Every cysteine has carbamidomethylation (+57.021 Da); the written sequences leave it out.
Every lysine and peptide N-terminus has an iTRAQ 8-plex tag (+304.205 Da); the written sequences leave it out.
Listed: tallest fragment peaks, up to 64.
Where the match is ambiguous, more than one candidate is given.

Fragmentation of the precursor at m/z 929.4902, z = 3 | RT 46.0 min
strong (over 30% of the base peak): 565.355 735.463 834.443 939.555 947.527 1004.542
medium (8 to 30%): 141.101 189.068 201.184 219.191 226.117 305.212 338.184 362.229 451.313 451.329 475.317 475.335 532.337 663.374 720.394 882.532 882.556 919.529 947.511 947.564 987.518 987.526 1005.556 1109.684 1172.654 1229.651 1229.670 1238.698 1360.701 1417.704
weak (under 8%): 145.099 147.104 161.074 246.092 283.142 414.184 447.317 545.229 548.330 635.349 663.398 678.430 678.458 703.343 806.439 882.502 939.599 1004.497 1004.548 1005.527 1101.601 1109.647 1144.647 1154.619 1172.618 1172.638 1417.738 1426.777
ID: GIGMGNLGPAGMGMEGIGFGINK 99%
Mods: only the fixed ones | Molecular formula: C107[13C]14H200N32[15N]2O34S3 | Precursor error: -1.8 ppm | Matched intensity: 58% | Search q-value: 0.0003 | Protein: Heterogeneous nuclear ribonucleoprotein M (Hnrnpm, Q9D0E1) | Position in protein: 322-344 | Protein's organism: Mus musculus | Measured neutral mass: 2785.449 Da
Interpreted peaks:
ion	m/z
y1+	451.31
y2+	565.36
y4+	735.46
y5+	882.53
y6+	939.56
y8+	1109.65
y9+	1238.70
y11+	1426.78
b1+	362.23
b2+	475.32
b3+	532.34
b4+	663.37
b5+	720.39
b6+	834.44
b7+	947.53
b8+	1004.55
b9+	1101.60
b10+	1172.64
b11+	1229.67
b12+	1360.70
b13+	1417.74
y2-NH3+	548.33
b8-NH3+	987.53
b10-H2O+	1154.62
a2+	447.32
a7+	919.53
a10+	1144.65
internal GM-CO	161.07
internal GM	189.07
internal GPA	226.12
internal GMG	246.09
internal GPAG	283.14
cleaved tag	305.21

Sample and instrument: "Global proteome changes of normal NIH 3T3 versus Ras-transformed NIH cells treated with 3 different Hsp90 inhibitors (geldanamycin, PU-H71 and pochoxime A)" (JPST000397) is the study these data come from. Sampled organism(s): Mus musculus. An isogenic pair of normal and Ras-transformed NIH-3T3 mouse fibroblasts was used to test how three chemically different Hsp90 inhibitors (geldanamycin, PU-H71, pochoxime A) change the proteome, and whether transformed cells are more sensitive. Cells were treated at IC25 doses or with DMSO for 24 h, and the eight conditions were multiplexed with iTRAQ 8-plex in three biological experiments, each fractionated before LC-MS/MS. Conditions of this sample: material: cultured fibroblast cells; time: 24 h treatment; medium: DMEM with 10% fetal bovine serum; mixed in run: normal NIH-3T3 and Ras-transformed NIH-3T3 cells treated with vehicle (DMSO), geldanamycin, PU-H71 or pochoxime A. Proteins were digested with trypsin. MS/MS acquired on TripleTOF 5600.